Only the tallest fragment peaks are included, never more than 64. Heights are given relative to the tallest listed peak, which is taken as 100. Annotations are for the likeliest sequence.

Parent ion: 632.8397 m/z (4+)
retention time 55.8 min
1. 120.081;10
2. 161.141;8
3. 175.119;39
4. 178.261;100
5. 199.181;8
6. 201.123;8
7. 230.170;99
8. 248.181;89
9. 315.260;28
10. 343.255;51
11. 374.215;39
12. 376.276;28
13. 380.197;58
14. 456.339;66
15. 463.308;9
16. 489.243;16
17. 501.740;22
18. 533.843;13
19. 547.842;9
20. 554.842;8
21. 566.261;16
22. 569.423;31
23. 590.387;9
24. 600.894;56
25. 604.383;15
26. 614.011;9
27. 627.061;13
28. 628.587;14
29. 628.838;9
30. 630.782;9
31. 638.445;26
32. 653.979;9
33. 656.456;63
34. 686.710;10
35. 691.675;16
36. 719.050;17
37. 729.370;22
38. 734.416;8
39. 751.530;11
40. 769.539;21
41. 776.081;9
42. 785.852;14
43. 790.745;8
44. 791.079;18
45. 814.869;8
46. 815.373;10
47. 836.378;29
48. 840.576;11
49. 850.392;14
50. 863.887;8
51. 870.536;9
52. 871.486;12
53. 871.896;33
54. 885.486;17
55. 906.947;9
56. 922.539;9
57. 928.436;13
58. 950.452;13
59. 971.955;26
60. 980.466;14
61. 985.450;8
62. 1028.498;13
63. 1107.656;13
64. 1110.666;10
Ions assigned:
175.119 → y1 +R
374.215 → y3 +QA
489.243 → y4 +D
380.197 → y6++ +NR
501.740 → y9++ +GGE
566.261 → y10++ +E
630.782 → y11++ +E
980.466 → y18++
653.979 → y18+++
691.675 → y19+++ +I
729.370 → y20+++ +L
343.255 → b1 +[TMT6plex]-I
456.339 → b2 +L
569.423 → b3 +I
656.456 → b4 +S
769.539 → b5 +L
840.576 → b6 +A
885.486 → b15++
719.050 → b18+++ +NRD
985.450 → y9-NH3
785.852 → y14-NH3++
836.378 → y15-NH3++
871.896 → y16-NH3++
971.955 → y18-NH3++
1028.498 → y19-NH3++
638.445 → b4-H2O
751.530 → b5-H2O
315.260 → a1
628.587 → p-NH3++++
201.123 → internal IS
230.170 → cleaved tag
628.838 → p-NH3++++ isotope
Putative IDs:
1. [TMT6plex]-ILISLATGNREEGGENRDQAR (confidence 0.99)
Molecular formula: C101[13C]4H179N34[15N]O37; Share of listed intensity explained: 60%; Backbone bonds with an ion: 13 of 20; From protein: Annexin (Anxa6, A0A8C2LS71); Position in protein: 500-520; Measured neutral mass: 2527.330 Da

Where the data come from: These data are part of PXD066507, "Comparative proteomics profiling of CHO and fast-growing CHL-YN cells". The sample is from Cricetulus griseus. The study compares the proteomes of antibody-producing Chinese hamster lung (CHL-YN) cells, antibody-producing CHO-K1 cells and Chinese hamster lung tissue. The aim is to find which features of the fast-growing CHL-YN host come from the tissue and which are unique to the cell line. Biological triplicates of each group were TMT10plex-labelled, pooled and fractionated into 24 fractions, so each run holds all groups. The sample: tmt channels: CHO-K1-IgG cells, CHL-YN-IgG cells, lung tissue (triplicates); fraction: 23. Digestion enzyme: trypsin. The instrument was Orbitrap Fusion Lumos, and the fragmentation method was HCD.